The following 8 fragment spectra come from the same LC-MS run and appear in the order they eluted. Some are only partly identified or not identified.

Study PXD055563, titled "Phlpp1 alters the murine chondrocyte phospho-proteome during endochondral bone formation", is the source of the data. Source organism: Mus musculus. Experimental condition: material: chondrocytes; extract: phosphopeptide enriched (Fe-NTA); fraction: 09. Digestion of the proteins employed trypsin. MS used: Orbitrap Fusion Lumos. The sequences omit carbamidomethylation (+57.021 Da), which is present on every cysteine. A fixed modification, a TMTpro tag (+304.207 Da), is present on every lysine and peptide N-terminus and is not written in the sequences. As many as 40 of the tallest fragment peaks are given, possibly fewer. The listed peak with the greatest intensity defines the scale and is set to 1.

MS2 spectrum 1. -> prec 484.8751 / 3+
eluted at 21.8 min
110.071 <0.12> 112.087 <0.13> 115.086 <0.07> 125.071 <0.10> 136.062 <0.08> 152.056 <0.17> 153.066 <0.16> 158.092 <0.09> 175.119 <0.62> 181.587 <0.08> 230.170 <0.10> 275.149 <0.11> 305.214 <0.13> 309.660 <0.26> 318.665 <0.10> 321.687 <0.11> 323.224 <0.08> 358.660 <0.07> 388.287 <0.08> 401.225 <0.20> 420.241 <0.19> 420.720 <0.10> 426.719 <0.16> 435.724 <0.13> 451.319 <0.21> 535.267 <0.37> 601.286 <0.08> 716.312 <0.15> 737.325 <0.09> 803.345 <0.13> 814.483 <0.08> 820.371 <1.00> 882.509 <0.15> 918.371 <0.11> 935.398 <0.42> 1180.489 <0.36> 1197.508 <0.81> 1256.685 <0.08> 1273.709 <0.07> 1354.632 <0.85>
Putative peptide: DDSDS[+79.9663]MSRR
Confidence: secure, 98%
PTMs: phosphorylation on S5; Molecular formula: C46[13C]7H91N16[15N]2O25PS; Monoisotopic mass: 1451.6037 Da; Mass error: -0.1 ppm; Backbone bonds with an ion: 5 of 8; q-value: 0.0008; Neutral mass: 1451.603 Da
Peaks accounted for: 112.087 -> imm R-17 | 158.092 -> y1-17 | 175.119 -> y1 | 275.149 -> y4^2+ | 305.214 -> whole tag | 309.660 -> y5-98^2+ | 401.225 -> y3-17 | 420.241 -> b1 | 535.267 -> b2 | 737.325 -> b4 | 820.371 -> y7-98 | 935.398 -> y8-98

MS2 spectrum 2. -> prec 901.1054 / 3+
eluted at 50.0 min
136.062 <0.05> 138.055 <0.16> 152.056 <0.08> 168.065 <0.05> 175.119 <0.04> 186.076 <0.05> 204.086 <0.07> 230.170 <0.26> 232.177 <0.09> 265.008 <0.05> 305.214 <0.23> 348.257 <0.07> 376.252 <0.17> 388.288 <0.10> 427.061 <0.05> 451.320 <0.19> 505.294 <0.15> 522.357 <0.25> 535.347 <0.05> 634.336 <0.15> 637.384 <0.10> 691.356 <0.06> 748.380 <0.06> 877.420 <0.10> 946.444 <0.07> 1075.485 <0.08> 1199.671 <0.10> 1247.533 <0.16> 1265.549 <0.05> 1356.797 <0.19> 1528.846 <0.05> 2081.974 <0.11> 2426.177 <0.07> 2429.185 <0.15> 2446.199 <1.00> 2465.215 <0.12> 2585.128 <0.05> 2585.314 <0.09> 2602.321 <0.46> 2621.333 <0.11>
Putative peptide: AEEGGES[+79.9663]EGDASEKDAK
Confidence: secure, 99%
PTMs: phosphorylation on S7; Molecular formula: C90[13C]21H181N22[15N]6O46P; Monoisotopic mass: 2700.2949 Da; Mass error: -0.2 ppm; Backbone bonds with an ion: 12 of 16; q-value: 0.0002; Neutral mass: 2700.294 Da
Peaks accounted for: 305.214 -> whole tag | 348.257 -> a1 | 376.252 -> b1 | 451.320 -> y1 | 505.294 -> b2 | 522.357 -> y2 | 535.347 -> y4^2+ | 634.336 -> b3 | 637.384 -> y3 | 691.356 -> b4 | 748.380 -> b5 | 877.420 -> b6 | 946.444 -> b7-98 | 1075.485 -> b8-98 | 1247.533 -> b10-98 | 1356.797 -> y7 | 1528.846 -> y9 | 2081.974 -> b15-98

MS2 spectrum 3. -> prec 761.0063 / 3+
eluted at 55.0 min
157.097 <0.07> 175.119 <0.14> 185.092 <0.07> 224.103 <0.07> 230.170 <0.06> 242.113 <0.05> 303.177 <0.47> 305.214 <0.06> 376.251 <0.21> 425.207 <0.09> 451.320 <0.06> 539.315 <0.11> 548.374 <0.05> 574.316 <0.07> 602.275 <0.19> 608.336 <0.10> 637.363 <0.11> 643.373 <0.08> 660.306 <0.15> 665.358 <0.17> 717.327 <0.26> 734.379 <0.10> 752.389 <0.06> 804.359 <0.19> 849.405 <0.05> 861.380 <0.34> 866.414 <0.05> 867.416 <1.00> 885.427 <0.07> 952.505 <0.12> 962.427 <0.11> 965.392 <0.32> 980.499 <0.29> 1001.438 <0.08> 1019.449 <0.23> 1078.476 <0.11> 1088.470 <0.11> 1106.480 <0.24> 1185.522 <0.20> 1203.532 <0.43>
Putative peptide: AYS[+79.9663]GSDLPSGTGSGGGGADGAR
Confidence: favoured, 75%
Could also be: AYSGS[+79.9663]DLPSGTGSGGGGADGAR (outside chance, 25%)
The doubt is over which residue is modified.
Neutral mass: 2279.997 Da
Peaks accounted for (top candidate): 157.097 -> int. PS-28 | 175.119 -> y1 | 185.092 -> int. PS | 224.103 -> int. PSG-18 | 242.113 -> int. PSG | 303.177 -> y3 | 305.214 -> whole tag | 376.251 -> b1 | 539.315 -> b2 | 602.275 -> y15^2+ | 608.336 -> b3-98 | 660.306 -> y8 | 665.358 -> b4-98 | 717.327 -> y9 | 752.389 -> b5-98 | 804.359 -> y10 | 861.380 -> y11 | 867.416 -> b6-98 | 962.427 -> y12 | 965.392 -> b6 | 980.499 -> b7-98 | 1001.438 -> y13-18 | 1019.449 -> y13 | 1078.476 -> b7 | 1088.470 -> y14-18 | 1106.480 -> y14 | 1185.522 -> y15-18 | 1203.532 -> y15

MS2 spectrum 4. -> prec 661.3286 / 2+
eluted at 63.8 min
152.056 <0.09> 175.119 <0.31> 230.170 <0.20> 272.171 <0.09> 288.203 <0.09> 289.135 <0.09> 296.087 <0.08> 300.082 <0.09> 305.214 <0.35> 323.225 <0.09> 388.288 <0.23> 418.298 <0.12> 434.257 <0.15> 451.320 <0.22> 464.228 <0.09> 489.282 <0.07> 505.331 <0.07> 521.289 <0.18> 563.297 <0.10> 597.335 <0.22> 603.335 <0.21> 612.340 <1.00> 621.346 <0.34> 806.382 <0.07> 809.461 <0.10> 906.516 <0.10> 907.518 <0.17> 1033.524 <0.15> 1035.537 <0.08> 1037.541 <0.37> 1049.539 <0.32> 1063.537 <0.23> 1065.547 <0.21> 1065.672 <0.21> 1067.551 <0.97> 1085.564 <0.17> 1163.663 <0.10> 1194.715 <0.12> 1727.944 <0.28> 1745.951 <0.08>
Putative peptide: LSS[+79.9663]SVSAMR
Confidence: uncertain, 55%
Could also be: LSSS[+79.9663]VSAMR (uncertain, 40%)
The doubt is over which residue is modified.
Neutral mass: 1320.643 Da
Peaks accounted for (top candidate): 175.119 -> y1 | 289.135 -> y2-17 | 305.214 -> whole tag | 418.298 -> b1 | 464.228 -> y4 | 505.331 -> b2 | 563.297 -> y5 | 612.340 -> parent-98^2+ | 806.382 -> y8-98

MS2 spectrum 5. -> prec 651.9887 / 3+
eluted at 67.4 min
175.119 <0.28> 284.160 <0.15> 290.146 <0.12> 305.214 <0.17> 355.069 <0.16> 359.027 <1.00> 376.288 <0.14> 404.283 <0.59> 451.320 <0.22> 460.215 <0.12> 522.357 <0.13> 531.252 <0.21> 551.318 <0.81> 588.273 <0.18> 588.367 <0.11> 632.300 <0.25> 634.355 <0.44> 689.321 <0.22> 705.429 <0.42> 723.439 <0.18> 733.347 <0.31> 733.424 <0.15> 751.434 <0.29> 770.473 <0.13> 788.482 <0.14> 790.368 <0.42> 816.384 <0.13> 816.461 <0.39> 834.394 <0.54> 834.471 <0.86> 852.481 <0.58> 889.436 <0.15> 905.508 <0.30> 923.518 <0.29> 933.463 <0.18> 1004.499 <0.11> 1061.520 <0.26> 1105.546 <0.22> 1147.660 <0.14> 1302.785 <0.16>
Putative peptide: VM[+15.9949]TVTAVTTTATS[+79.9663]DR
Confidence: favoured, 80%
Could also be: VM[+15.9949]TVTAVTTTAT[+79.9663]SDR (outside chance, 20%)
The doubt is over which residue is modified.
Neutral mass: 1952.944 Da
Peaks accounted for (top candidate): 175.119 -> y1 | 290.146 -> y2 | 305.214 -> whole tag | 376.288 -> a1 | 404.283 -> b1 | 460.215 -> y4-98 | 531.252 -> y5-98 | 551.318 -> b2 | 588.367 -> b3-64 | 632.300 -> y6-98 | 634.355 -> b3-18 | 723.439 -> a4 | 733.347 -> y7-98 | 733.424 -> b4-18 | 751.434 -> b4 | 788.482 -> b5-64 | 834.394 -> y8-98 | 834.471 -> b5-18 | 852.481 -> b5 | 905.508 -> b6-18 | 923.518 -> b6 | 933.463 -> y9-98 | 1004.499 -> y10-98 | 1105.546 -> y11-98

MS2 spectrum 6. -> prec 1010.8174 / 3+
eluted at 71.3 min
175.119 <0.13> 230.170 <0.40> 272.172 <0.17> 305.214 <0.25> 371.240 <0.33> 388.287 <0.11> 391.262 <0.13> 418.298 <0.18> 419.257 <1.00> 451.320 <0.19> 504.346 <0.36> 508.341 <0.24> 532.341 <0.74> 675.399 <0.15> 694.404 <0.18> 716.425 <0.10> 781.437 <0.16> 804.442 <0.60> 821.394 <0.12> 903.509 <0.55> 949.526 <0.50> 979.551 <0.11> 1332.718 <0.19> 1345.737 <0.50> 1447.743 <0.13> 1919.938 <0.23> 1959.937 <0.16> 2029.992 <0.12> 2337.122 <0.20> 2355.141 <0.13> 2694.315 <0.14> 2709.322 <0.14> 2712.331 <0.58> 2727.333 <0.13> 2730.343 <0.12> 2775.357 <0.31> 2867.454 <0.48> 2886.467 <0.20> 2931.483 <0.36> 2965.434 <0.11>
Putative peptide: NLPSSM[+15.9949]FVSSDDASRS[+79.9663]PASGEGK
Confidence: favoured, 80%
Could also be: NLPSSM[+15.9949]FVSSDDAS[+79.9663]RSPASGEGK (outside chance, 5%)
The doubt is over which residue is modified.
Neutral mass: 3029.430 Da
Peaks accounted for (top candidate): 305.214 -> whole tag | 391.262 -> a1 | 419.257 -> b1 | 451.320 -> y1 | 504.346 -> a2 | 508.341 -> y2 | 532.341 -> b2 | 694.404 -> y4 | 716.425 -> b4 | 781.437 -> y5 | 949.526 -> y7 | 1332.718 -> y11-98 | 1447.743 -> y12-98

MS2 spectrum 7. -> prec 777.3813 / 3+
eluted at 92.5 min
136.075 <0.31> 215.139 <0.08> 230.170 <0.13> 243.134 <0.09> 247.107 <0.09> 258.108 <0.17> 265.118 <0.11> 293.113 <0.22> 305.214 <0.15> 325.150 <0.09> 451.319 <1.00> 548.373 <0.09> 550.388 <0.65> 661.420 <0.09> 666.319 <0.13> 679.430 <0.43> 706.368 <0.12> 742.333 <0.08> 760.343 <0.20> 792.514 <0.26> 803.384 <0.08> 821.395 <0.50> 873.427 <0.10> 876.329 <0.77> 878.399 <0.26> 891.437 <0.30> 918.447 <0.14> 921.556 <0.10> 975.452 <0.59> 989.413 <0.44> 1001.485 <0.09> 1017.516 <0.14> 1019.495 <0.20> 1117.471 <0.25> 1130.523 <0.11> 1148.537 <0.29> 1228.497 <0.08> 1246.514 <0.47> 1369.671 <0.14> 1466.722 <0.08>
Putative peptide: S[+79.9663]SDSDLQEYELEVK
Confidence: outside chance, 35%
Could also be: SS[+79.9663]DSDLQEYELEVK (outside chance, 35%); SSDS[+79.9663]DLQEYELEVK (outside chance, 30%)
The doubt is over which residue is modified.
Neutral mass: 2329.122 Da
Peaks accounted for (top candidate): 136.075 -> imm Y | 215.139 -> int. EL-28 | 243.134 -> int. EL | 258.108 -> int. QE | 265.118 -> int. EY-28 | 293.113 -> int. EY | 305.214 -> whole tag | 451.319 -> y1 | 550.388 -> y2 | 661.420 -> y3-18 | 679.430 -> y3 | 792.514 -> y4 | 876.329 -> b5 | 891.437 -> b6-98 | 921.556 -> y5 | 989.413 -> b6 | 1019.495 -> b7-98 | 1117.471 -> b7 | 1148.537 -> b8-98 | 1228.497 -> b8-18 | 1246.514 -> b8

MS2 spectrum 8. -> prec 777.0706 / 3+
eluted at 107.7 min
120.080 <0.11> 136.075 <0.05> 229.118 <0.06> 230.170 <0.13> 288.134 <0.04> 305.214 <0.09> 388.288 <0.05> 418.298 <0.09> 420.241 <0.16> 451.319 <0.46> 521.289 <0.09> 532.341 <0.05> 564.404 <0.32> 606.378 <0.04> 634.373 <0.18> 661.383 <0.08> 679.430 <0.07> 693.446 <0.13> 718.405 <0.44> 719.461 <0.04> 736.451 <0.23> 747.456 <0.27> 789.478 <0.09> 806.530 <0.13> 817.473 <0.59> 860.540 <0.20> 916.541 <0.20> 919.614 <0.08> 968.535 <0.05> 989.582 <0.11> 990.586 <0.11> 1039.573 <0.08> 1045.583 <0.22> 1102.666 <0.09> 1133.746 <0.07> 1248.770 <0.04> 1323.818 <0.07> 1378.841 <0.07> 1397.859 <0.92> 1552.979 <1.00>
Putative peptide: LNEGVVEFAS[+79.9663]YGDLK
Confidence: secure, 99%
PTMs: phosphorylation on S10; Molecular formula: C90[13C]14H164N19[15N]4O34P; Monoisotopic mass: 2328.1900 Da; Mass error: -0.0 ppm; Backbone bonds with an ion: 11 of 14; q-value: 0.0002; Neutral mass: 2328.190 Da
Peaks accounted for: 120.080 -> imm F | 136.075 -> imm Y | 229.118 -> int. VE | 305.214 -> whole tag | 418.298 -> b1 | 451.319 -> y1 | 532.341 -> b2 | 564.404 -> y2 | 661.383 -> b3 | 679.430 -> y3 | 718.405 -> b4 | 736.451 -> y4 | 789.478 -> a5 | 817.473 -> b5 | 916.541 -> b6 | 968.535 -> y6-98 | 1039.573 -> y7-98 | 1045.583 -> b7